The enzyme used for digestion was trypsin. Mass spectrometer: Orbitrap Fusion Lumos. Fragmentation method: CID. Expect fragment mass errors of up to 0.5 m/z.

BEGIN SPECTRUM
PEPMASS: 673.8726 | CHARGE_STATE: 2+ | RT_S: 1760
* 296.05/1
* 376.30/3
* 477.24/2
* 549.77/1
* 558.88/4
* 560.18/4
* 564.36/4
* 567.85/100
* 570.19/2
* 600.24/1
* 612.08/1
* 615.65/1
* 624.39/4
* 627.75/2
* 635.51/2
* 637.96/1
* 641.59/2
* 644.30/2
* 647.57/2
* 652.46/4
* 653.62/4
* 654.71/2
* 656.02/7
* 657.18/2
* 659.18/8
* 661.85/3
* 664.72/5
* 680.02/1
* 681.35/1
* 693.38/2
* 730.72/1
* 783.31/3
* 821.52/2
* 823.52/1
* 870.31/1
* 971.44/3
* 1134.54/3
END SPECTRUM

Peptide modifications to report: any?
Yes, list a TMT 6/10/11-plex tag on K10.

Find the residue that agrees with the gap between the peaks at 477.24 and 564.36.
The match is serine (S): gap 87.12, residue mass 87.03.

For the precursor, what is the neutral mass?
The value is 1345.731 Da, the product of (m/z − 1.00728) and 2.

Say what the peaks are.
376.30  y1
477.24  y2
564.36  y3
693.38  y4
1134.54  y8
567.85  y8^2
624.39  y9^2
783.31  b7
971.44  b9
558.88  y8-H2O^2

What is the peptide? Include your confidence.
VLPSEQESTK[TMT6plex] - almost certain, 99%

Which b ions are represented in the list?
b7 and b9.

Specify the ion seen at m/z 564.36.
The annotation at m/z 564.36 is y3, which stands for the last 3 residues (STK), charge 1+.

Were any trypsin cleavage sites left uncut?
No.

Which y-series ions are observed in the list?
y1, y2, y3, y4, y8 and y9.